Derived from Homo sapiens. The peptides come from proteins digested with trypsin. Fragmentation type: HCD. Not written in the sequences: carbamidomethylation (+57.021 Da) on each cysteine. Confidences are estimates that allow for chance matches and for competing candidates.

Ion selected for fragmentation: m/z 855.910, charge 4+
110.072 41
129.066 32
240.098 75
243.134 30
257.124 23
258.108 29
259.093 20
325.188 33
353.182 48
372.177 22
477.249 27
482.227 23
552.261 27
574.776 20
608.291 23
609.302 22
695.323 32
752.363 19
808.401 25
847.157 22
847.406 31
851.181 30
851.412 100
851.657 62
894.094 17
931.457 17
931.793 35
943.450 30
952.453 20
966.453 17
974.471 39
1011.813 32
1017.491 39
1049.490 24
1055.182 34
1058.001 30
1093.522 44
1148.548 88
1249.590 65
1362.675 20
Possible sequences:
1) Q[Deamidated]QIEELENHLATQANNSHITPQDLSMAMQK - moderate, 75%
2) QQIEELEN[Deamidated]HLATQANNSHITPQDLSMAMQK - very low, 15%
3) QQ[Deamidated]IEELENHLATQANNSHITPQDLSMAMQK - very low, 5%
Protein: Nucleoporin p58/p45 (NUP58, Q9BVL2) | Protein's organism: Homo sapiens | Measured neutral mass: 3419.611 Da
Fragment assignments (first sequence):
110.072 41 H immonium
129.066 32 n/a
240.098 75 b(2)-H2O+
243.134 30 internal IE
257.124 23 n/a
258.108 29 b(2)+
259.093 20 internal EE
325.188 33 n/a
353.182 48 b(3)-H2O+
372.177 22 internal IEE
477.249 27 y(4)+
482.227 23 b(4)-H2O+
552.261 27 n/a
574.776 20 y(10)++
608.291 23 y(5)+
609.302 22 n/a
695.323 32 y(6)+
752.363 19 n/a
808.401 25 y(7)+
847.157 22 n/a
847.406 31 n/a
851.181 30 n/a
851.412 100 parent-H2O++++
851.657 62 parent-NH3++++
894.094 17 n/a
931.457 17 y(25)+++
931.793 35 y(25)+++ 13C
943.450 30 y(17)++
952.453 20 b(17)-H2O++
966.453 17 n/a
974.471 39 y(26)+++
1011.813 32 n/a
1017.491 39 y(27)+++
1049.490 24 b(28)+++
1055.182 34 y(28)+++
1058.001 30 y(19)++
1093.522 44 y(20)++
1148.548 88 y(10)+
1249.590 65 y(11)+
1362.675 20 y(12)+